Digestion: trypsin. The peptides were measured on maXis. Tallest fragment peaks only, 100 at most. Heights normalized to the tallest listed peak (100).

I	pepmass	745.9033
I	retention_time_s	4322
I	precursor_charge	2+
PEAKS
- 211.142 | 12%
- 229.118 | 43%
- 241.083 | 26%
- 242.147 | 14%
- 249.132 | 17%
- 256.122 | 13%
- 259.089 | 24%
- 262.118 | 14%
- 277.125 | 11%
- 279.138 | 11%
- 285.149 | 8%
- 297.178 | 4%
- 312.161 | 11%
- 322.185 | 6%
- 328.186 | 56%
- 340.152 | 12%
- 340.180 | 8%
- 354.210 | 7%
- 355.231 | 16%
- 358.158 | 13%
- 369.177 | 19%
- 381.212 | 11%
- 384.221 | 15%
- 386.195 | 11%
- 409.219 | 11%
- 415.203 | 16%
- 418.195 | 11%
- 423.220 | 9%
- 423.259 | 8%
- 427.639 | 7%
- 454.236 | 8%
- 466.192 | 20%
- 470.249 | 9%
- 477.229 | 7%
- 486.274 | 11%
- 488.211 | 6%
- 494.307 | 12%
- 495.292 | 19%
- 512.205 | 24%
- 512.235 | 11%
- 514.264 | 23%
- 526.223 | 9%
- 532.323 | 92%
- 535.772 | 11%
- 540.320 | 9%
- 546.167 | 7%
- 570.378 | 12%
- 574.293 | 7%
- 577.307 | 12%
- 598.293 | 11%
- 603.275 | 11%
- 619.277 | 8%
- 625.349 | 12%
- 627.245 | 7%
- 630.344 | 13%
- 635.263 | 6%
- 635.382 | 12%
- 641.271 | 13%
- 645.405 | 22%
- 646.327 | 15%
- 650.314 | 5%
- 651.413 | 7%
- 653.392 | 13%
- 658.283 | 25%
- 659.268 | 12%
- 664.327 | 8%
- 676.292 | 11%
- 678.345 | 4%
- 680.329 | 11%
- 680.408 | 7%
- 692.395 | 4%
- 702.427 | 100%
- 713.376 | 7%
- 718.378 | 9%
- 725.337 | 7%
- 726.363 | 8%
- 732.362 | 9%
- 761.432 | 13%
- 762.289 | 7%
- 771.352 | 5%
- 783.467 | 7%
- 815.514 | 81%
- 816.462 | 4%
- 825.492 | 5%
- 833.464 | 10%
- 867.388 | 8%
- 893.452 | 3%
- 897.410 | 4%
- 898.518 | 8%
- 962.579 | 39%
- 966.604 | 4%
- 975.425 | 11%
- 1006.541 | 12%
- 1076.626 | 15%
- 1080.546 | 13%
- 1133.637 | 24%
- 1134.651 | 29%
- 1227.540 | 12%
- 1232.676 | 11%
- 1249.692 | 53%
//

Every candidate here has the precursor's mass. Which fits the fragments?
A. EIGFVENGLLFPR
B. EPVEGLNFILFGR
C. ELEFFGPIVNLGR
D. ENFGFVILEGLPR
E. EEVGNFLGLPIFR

Option: E; peptide: EEVGNFLGLPIFR. Totals of matched b and y ions: 4 for A, 1 for B, 1 for C, 0 for D and 11 for E.

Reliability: 99%
Labelled peaks:
y2+: 322.185
y4+: 532.323
y5+: 645.405
y6+: 702.427
y7+: 815.514
y8+: 962.579
y9+: 1076.626
y10+: 1133.637
b2+: 259.089
b3+: 358.158
b6+: 676.292
b2-H2O+: 241.083
b3-H2O+: 340.152
b5-NH3+: 512.205
b6-H2O+: 658.283
b6-NH3+: 659.268
b7-H2O+: 771.352